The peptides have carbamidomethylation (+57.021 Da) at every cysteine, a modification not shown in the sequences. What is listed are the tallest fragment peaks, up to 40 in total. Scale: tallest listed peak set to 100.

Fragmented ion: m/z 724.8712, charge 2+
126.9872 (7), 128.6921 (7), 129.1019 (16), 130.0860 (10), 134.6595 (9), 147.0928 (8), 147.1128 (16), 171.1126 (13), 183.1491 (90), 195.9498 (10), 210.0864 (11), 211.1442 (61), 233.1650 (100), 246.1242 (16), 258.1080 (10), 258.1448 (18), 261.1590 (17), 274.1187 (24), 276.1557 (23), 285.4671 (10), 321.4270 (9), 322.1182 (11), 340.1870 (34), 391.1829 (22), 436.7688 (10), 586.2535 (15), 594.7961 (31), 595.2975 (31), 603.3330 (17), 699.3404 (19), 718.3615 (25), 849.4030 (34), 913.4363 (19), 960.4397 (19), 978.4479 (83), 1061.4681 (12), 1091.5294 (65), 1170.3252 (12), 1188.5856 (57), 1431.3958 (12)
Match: FLPLEMDLVDEK, confident, 99%
PTMs: none
Error: +0.7 ppm
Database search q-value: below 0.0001
Protein: Short-chain dehydrogenase/reductase SDR (Fjoh_1840, A5FIU9)
Residues: 52-63
Protein's organism: Flavobacterium johnsoniae
Residues the ladder does not order: F1-L2, L8-V9
Peak labels:
129.1019 y1-H2O
130.0860 y1-NH3
147.1128 y1
183.1491 internal LP-CO
211.1442 internal LP
233.1650 a2
258.1448 y2-H2O
261.1590 b2
276.1557 y2
340.1870 internal PLE
391.1829 y3
586.2535 internal PLEMD
594.7961 y10²⁺
595.2975 y10²⁺ 13C
603.3330 y5
699.3404 internal PLEMDL
718.3615 y6
849.4030 y7
960.4397 y8-H2O
978.4479 y8
1091.5294 y9
1188.5856 y10

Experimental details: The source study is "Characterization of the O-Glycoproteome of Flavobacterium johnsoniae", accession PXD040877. The sample was prepared from Flavobacterium johnsoniae UW101. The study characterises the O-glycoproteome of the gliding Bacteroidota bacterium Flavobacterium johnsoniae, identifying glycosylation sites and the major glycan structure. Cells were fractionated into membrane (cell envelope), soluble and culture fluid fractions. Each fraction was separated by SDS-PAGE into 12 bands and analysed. Sample conditions: strain: UW101; extract: SDS-PAGE gel bands, trypsin digest. Protease used: trypsin. For these measurements the instrument was Orbitrap Fusion Lumos.